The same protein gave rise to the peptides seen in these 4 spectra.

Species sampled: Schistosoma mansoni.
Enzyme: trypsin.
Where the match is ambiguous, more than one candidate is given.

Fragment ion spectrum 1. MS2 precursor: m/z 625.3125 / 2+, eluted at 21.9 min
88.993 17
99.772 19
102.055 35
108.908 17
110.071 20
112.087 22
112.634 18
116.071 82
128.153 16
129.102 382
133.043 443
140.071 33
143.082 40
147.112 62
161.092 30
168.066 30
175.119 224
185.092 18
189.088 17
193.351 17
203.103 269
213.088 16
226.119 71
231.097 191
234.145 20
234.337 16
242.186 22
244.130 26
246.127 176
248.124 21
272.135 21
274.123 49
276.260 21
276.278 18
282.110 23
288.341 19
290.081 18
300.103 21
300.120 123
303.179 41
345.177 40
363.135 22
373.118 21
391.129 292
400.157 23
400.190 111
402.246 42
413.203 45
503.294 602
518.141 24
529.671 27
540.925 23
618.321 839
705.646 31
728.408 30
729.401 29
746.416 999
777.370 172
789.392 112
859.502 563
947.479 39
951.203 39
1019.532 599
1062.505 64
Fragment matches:
y1	175.12
y2	303.18
y3	402.25
y4	503.29
y5	618.32
y6	746.42
y7	859.50
y8	1019.53
b2	231.10
b3	391.13
y6-H2O	728.41
b2-H2O	213.09
b3-H2O	373.12
a2	203.10
a3	363.14
internal-LK	242.19
internal-KD	244.13
internal-C(+57.02)L-CO	246.13
internal-C(+57.02)L	274.12
internal-EC(+57.02)	290.08
internal-KDT	345.18
immonium E	102.06
immonium R-NH3	112.09
immonium C(cam)	133.04
Shortlist: {"TEC(+57.02)LKDTVQR": "99%"}

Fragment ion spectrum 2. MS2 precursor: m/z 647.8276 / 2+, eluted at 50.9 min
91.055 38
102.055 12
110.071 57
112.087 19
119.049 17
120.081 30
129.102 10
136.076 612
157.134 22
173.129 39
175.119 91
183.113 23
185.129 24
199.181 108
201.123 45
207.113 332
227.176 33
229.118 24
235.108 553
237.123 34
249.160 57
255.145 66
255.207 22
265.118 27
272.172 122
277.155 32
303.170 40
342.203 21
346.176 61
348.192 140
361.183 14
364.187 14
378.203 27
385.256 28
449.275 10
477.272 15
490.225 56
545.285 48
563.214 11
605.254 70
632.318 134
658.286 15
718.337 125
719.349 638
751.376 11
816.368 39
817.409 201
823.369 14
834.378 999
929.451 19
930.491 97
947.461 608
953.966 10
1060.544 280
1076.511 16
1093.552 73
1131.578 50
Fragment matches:
y1	175.12
y2	272.17
y3	385.26
y4	545.29
y5	632.32
y6	719.35
y7	834.38
y8	947.46
y9	1060.54
y10	1131.58
b2	235.11
b3	348.19
y2-NH3	255.15
y7-H2O	816.37
y8-H2O	929.45
a2	207.11
internal-AL-CO	157.13
internal-AL	185.13
internal-LL-CO	199.18
internal-LD-CO	201.12
internal-LL	227.18
internal-LD	229.12
internal-LLD	342.20
immonium R-NH3	112.09
immonium Y	136.08
Shortlist: {"YALLDSSC(+57.02)IPR": "99%"}

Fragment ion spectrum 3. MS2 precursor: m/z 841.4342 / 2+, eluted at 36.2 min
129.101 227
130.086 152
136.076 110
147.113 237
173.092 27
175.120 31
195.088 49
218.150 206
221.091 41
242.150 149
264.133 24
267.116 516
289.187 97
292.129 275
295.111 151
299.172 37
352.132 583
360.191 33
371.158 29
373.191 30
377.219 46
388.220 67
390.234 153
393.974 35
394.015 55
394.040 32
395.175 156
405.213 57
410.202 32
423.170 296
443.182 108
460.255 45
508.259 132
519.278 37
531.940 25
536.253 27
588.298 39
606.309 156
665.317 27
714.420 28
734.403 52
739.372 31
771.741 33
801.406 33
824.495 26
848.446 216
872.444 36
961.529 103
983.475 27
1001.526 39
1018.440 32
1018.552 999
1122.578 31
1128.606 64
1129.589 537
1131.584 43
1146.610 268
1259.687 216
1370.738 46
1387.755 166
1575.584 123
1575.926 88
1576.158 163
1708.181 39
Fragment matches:
y1	147.11
y2	218.15
y3	289.19
y4	390.23
y5	519.28
y6	606.31
y7	734.40
y8	848.45
y9	961.53
y10	1018.55
y11	1146.61
y12	1259.69
y14	1387.76
b2	295.11
b3	352.13
b4	423.17
b5	536.25
y1-H2O	129.10
y1-NH3	130.09
y6-H2O	588.30
y10-NH3	1001.53
y11-H2O	1128.61
y11-NH3	1129.59
y14-NH3	1370.74
a2	267.12
a4	395.18
a5	508.26
internal-TA	173.09
internal-YG	221.09
internal-LQ	242.15
internal-YGA	292.13
internal-LQG	299.17
internal-YGAL	405.21
immonium Y	136.08
Shortlist: {"MYGALQGLNKSETAAK": "99%"}

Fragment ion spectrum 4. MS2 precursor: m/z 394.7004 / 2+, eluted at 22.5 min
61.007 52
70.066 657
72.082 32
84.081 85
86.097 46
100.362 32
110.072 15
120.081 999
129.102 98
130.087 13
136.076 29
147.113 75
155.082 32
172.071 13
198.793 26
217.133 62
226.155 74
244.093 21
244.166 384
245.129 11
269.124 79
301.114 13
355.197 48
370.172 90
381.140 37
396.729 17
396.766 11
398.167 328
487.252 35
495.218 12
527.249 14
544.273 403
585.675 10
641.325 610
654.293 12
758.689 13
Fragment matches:
y1	147.11
y2	244.17
y4	487.25
y5	544.27
y6	641.33
b2	245.13
y1-H2O	129.10
y1-NH3	130.09
y2-H2O	226.16
y3-H2O	355.20
y5-NH3	527.25
a2	217.13
internal-PG	155.08
internal-GN	172.07
internal-NE	244.09
internal-PGN	269.12
internal-GNE	301.11
internal-PGNE	398.17
internal-PGNEP	495.22
immonium P	70.07
immonium K-NH3	84.08
immonium F	120.08
Shortlist: {"FPGNEPK": "99%"}

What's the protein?
2,3-bisphosphoglycerate-dependent phosphoglycerate mutase (Smp_096760, G4VJD5).

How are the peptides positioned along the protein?
MYGALQGLNKSETAAK (91-106), FPGNEPK (133-139), YALLDSSCIPR (140-150), TECLKDTVQR (151-160).

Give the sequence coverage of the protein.
They account for 44 of the protein's 250 residues (18%).